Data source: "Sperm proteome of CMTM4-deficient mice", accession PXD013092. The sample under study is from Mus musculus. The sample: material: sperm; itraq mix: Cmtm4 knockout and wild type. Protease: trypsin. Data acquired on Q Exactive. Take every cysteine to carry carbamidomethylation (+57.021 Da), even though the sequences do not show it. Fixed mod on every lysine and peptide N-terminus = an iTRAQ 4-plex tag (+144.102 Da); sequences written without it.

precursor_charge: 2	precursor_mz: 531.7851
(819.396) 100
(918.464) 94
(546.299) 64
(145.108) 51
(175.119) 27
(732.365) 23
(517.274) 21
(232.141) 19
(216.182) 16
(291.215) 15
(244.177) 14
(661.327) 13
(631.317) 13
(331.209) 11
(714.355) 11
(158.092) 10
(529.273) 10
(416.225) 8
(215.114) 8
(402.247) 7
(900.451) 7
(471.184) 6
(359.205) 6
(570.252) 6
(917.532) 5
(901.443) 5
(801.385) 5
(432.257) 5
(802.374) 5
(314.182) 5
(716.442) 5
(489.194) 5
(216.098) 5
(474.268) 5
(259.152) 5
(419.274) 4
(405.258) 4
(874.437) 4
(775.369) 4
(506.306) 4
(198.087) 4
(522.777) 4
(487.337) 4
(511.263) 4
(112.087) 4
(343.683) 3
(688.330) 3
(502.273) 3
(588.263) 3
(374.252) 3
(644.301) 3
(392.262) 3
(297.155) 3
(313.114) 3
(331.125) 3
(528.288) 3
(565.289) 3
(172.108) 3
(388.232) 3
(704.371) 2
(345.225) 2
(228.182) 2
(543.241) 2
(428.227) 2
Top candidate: VSADNTVGR 99%
Mods: only the fixed ones | Chemical formula: C40[13C]3H75N14[15N]O16 | Monoisotopic mass: 1061.5587 Da | Precursor error: -2.9 ppm | Cleavages seen: 8 of 8 | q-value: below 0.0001 | Protein: Eukaryotic translation initiation factor 3 subunit F (Eif3f, Q9DCH4) | Protein's organism: Mus musculus | Measured neutral mass: 1061.556 Da
Annotation: {"175.119": "y1", "232.141": "y2", "432.257": "y4", "546.299": "y5", "661.327": "y6", "819.396": "y8", "244.177": "b1", "331.209": "b2", "402.247": "b3", "517.274": "b4", "631.317": "b5", "732.365": "b6", "158.092": "y1-NH3", "215.114": "y2-NH3", "314.182": "y3-NH3", "528.288": "y5-H2O", "529.273": "y5-NH3", "644.301": "y6-NH3", "801.385": "y8-H2O", "802.374": "y8-NH3", "714.355": "b6-H2O", "216.182": "a1", "374.252": "a3", "704.371": "a6", "522.777": "p-H2O 2+", "198.087": "internal NT-H2O", "216.098": "internal NT", "313.114": "internal DNT-H2O", "331.125": "internal DNT", "112.087": "imm(R-NH3)", "145.108": "intact tag"}